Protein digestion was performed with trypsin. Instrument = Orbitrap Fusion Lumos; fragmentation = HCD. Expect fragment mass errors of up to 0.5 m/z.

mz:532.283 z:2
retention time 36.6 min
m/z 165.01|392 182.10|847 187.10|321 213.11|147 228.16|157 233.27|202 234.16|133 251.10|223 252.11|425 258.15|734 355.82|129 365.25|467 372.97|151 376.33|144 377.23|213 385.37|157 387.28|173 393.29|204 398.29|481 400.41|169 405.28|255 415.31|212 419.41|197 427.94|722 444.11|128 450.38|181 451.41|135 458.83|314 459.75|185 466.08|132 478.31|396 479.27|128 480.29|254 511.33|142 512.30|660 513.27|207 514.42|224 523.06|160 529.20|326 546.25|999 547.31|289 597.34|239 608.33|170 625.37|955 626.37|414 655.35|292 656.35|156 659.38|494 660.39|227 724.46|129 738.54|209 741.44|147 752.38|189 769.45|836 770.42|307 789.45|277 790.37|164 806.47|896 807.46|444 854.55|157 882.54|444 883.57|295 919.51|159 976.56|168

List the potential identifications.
{"SGLFIHNLY": "confident"}

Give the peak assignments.
546.25 y4, 806.47 y6, 182.10 y1, 769.45 b7, 258.15 b3, 659.38 y5, 807.46 y6 isotope, 882.54 b8, 770.42 b7 isotope, 883.57 b8 isotope, 655.35 b6, 547.31 y4 isotope, 789.45 y6-NH3, 405.28 b4, 660.39 y5 isotope, 752.38 b7-NH3, 387.28 b4-H2O, 976.56 y8, 790.37 y6-NH3 isotope, 919.51 y7, 854.55 a8, 656.35 b6 isotope, 741.44 a7

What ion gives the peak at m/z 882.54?
The ion observed at m/z 882.54 is b8. It represents the first 8 residues (SGLFIHNL), charge 1+.

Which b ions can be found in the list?
b3, b4, b6, b7 and b8.

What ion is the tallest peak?
Identity of m/z 546.25: y4 - the last 4 residues (HNLY), charge 1+.

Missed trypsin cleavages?
None were missed.